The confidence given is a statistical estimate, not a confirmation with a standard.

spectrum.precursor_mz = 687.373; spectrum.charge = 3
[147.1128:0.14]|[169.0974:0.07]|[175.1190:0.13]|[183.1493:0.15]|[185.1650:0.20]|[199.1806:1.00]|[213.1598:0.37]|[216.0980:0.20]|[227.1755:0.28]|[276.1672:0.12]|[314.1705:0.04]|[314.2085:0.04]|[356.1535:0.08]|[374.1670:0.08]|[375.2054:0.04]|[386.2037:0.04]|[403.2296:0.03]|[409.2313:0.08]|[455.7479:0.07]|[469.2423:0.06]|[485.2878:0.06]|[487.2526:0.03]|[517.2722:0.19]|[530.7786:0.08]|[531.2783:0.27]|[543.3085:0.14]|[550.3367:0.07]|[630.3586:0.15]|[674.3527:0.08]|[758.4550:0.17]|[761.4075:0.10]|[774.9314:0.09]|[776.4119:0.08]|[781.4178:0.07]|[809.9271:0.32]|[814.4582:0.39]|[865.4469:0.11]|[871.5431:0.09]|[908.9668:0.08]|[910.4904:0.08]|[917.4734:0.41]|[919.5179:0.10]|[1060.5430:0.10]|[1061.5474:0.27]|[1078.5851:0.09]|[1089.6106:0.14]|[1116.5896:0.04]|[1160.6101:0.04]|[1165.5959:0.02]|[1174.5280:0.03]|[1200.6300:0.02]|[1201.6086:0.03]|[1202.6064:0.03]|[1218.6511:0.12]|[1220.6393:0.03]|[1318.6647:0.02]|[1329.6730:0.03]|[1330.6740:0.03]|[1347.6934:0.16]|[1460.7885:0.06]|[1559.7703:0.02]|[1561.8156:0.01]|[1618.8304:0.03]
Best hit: LISQGTIEESMLKINQQK
Chance of being right: 99%
Runners-up: none
PTMs: none | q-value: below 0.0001 | Protein: SWI/SNF-related matrix-associated actin-dependent regulator of chromatin subfamily A containing DEAD/H box 1 (Smarcad1, Q04692) | Position in protein: 972-989 | Measured neutral mass: 2059.097 Da | Residues whose order the peaks leave open: S10-M11
Peak annotations:
ion	m/z
y1+	147.1128
y3+	403.2296
y4+	517.2722
y5+	630.3586
y6+	758.4550
y7+	871.5431
y9+	1089.6106
y10+	1218.6511
y11+	1347.6934
y11++	674.3527
y12+	1460.7885
y13+	1561.8156
y13++	781.4178
y14+	1618.8304
y14++	809.9271
y16++	917.4734
b2+	227.1755
b3+	314.2085
y3-NH3+	386.2037
y10-H2O+	1200.6300
y11-H2O+	1329.6730
y11-NH3+	1330.6740
y15-NH3++	865.4469
y16-NH3++	908.9668
a2+	199.1806
internal SQ	216.0980
internal SQGT	374.1670

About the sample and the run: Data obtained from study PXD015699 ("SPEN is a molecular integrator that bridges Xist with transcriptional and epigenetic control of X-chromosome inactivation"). Species of origin: Mus musculus. Nuclear extracts from 50 million cells, sonication and Benzonase digestion, overnight GFP-trap magnetic agarose immunoprecipitation, five washes. Sample conditions: material: nuclear extract; extract: GFP-trap immunoprecipitate. The peptides result from digestion with trypsin. Fragment spectra were generated by HCD and measured on Q Exactive HF-X.